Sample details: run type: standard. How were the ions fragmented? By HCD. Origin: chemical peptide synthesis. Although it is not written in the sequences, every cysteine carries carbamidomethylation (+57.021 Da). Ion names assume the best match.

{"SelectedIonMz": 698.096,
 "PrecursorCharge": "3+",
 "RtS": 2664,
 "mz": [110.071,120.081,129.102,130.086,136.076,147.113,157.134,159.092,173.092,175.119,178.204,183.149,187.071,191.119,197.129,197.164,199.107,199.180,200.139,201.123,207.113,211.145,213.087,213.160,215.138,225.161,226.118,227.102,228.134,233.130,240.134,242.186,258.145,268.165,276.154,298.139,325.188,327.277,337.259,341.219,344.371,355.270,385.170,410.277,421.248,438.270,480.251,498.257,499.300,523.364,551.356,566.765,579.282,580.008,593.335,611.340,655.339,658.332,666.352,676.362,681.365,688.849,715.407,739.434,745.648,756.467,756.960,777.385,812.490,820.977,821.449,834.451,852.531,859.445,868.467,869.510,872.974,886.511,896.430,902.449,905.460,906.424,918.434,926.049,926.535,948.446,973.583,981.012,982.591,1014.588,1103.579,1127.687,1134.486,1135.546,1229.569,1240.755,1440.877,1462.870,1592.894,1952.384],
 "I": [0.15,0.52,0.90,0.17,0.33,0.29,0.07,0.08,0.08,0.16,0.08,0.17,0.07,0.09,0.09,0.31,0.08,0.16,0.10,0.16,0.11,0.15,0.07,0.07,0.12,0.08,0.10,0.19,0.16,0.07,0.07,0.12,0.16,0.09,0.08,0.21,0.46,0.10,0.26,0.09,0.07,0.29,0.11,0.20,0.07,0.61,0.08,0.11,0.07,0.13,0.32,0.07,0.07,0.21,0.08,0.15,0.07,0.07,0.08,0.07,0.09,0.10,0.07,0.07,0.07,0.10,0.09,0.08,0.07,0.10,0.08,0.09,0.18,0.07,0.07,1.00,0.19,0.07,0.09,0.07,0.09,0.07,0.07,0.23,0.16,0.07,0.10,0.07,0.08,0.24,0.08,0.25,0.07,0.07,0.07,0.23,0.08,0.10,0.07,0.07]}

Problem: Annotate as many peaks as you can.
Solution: y1 = 147.113, y2 = 276.154, y7 = 812.490, y9 = 1014.588, y10 = 1127.687, y11 = 1240.755, y13 = 1440.877, y14^2 = 756.467, y15^2 = 820.977, y16^2 = 869.510, y16^3 = 580.008, y17^2 = 926.049, y18^2 = 982.591, b2 = 242.186, b3 = 355.270, b7 = 739.434, b8 = 852.531, b18^2 = 973.583, y1-H2O = 129.102, y1-NH3 = 130.086, y2-H2O = 258.145, b2-NH3 = 225.161, b3-H2O = 337.259, a3 = 327.277, PVA internal = 268.165, PEA internal = 298.139, PEAS internal = 385.170, PEASL internal = 498.257, PEASLL internal = 611.340

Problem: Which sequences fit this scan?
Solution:
1. KLLPEASLLITTRPVALEK (confidence 99%)